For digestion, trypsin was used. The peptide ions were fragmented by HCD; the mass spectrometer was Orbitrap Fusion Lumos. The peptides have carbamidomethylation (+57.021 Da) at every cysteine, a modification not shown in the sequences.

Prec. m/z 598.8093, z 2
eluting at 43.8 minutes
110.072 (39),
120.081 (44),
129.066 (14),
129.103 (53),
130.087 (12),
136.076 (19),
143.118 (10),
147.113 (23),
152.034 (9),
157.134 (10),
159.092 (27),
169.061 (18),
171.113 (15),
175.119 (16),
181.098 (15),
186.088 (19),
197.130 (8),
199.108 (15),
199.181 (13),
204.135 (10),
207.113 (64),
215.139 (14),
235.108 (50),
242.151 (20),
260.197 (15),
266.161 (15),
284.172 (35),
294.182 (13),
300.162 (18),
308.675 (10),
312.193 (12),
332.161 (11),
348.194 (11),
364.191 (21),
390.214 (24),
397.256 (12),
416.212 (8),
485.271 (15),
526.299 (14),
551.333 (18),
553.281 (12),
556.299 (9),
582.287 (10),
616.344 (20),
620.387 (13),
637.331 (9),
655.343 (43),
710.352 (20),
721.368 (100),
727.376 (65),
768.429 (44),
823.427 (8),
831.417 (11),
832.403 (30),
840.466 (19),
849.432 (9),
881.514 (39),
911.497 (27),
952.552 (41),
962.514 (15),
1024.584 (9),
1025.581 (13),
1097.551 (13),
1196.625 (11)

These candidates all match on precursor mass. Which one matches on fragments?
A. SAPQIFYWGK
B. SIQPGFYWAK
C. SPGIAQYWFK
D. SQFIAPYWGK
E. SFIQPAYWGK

E
The counts of b and y ions that match are 4 for A, 1 for B, 2 for C, 5 for D and 9 for E.

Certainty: 99%
Peak identities: [(721.37, "y6"), (207.11, "a2"), (129.10, "y1-H2O"), (235.11, "b2"), (120.08, "immonium F"), (832.40, "y7-NH3"), (159.09, "immonium W"), (390.21, "y3"), (147.11, "y1"), (136.08, "immonium Y"), (962.51, "y8"), (553.28, "y4"), (130.09, "y1-NH3"), (348.19, "b3"), (332.16, "PAY internal"), (204.14, "y2"), (849.43, "y7")]
Likely also present: KLDAGNQLALIEELHK, 3+, precursor 598.01. Ions: y2 284.17, y3 397.26, b5 485.27, y4 526.30, y5 655.34, b7 727.38, y6 768.43, b8 840.47, y7 881.51, b9 911.50, y8 952.55, b10 1024.58